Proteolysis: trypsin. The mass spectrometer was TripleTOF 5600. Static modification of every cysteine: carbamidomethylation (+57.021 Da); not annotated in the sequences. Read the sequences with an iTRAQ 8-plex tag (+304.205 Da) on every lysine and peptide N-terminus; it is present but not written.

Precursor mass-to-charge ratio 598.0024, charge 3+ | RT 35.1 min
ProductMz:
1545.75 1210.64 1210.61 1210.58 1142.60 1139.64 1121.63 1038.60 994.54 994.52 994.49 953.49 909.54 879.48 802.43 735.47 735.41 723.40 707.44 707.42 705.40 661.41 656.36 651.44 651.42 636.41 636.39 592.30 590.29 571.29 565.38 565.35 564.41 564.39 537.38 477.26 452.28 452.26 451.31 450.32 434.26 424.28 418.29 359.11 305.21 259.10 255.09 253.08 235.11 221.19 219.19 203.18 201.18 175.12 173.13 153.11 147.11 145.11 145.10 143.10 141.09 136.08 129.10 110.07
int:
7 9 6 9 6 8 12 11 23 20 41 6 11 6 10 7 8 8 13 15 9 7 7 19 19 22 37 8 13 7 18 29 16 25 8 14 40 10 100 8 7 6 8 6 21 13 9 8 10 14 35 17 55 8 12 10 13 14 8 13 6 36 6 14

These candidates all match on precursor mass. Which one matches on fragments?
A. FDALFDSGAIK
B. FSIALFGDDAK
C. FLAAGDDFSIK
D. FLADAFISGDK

C
Count the b and y ions that match: 3 for A, 2 for B, 8 for C and 3 for D.

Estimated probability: 0.99
Explained peaks: 451.31: y1; 452.28: b1; 537.38: a2; 564.41: y2; 636.41: b3; 651.44: y3; 707.44: b4; 879.48: b6; 994.52: b7; 1210.61: b9-H2O; 1210.64: y9-NH3